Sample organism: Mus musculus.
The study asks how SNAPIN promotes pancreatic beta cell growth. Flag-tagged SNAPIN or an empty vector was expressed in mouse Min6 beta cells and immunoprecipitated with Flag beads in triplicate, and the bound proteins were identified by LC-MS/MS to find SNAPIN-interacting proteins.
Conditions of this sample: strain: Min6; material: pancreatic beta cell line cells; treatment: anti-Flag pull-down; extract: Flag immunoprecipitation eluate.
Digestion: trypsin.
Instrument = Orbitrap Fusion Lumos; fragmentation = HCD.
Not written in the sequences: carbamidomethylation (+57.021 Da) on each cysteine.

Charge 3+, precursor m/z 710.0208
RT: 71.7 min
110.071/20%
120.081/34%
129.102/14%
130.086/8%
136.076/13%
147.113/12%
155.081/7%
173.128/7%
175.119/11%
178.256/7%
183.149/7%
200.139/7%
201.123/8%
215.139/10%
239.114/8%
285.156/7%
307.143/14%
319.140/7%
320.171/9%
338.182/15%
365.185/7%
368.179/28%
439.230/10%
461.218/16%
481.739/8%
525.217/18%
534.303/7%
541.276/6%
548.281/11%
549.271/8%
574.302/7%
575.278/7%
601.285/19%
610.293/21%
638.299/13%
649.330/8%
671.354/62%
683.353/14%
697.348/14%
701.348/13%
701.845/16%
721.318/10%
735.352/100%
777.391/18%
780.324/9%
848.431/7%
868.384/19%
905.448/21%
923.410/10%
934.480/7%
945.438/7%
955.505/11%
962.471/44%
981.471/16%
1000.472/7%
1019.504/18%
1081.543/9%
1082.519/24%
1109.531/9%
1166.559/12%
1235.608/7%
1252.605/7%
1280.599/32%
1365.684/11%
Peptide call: IDRYTQQGFGNLPICM[Oxidation]AK [90%]
Modified residues: oxidation on M16
Precursor mass error: +7.7 ppm
Bonds covered: 13 of 17
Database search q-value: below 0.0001
Protein match: Monofunctional C1-tetrahydrofolate synthase, mitochondrial (Mthfd1l, Q3V3R1)
Species: Mus musculus
Observed mass: 2127.041 Da
Annotated peaks: 120.081: imm F | 129.102: y1-H2O+ | 130.086: y1-NH3+ | 136.076: imm Y | 147.113: y1+ | 200.139: y2-H2O+ | 201.123: a2+ | 285.156: GNL internal | 319.140: FGN internal | 320.171: RY internal | 365.185: y3+ | 368.179: y6++ | 461.218: y4-CH4SO+ | 481.739: b8++ | 525.217: y4+ | 548.281: b4+ | 574.302: y5-CH4SO+ | 638.299: y5+ | 649.330: b5+ | 671.354: y6-CH4SO+ | 697.348: b12++ | 735.352: y6+ | 777.391: b6+ | 848.431: y7+ | 905.448: b7+ | 945.438: b8-NH3+ | 955.505: y9-CH4SO+ | 962.471: b8+ | 1019.504: y9+ | 1081.543: a9+ | 1109.531: b9+ | 1166.559: b10+ | 1252.605: a11+ | 1280.599: b11+
Probable co-eluting peptide: SLHTLFGDELCK, charge 2, m/z 710.35; its peaks: 307.143: y2+ | 338.182: b3+ | 439.230: b4+ | 549.271: y4+ | 721.318: y6+ | 868.384: y7+ | 981.471: y8+ | 1000.472: b9+ | 1082.519: y9+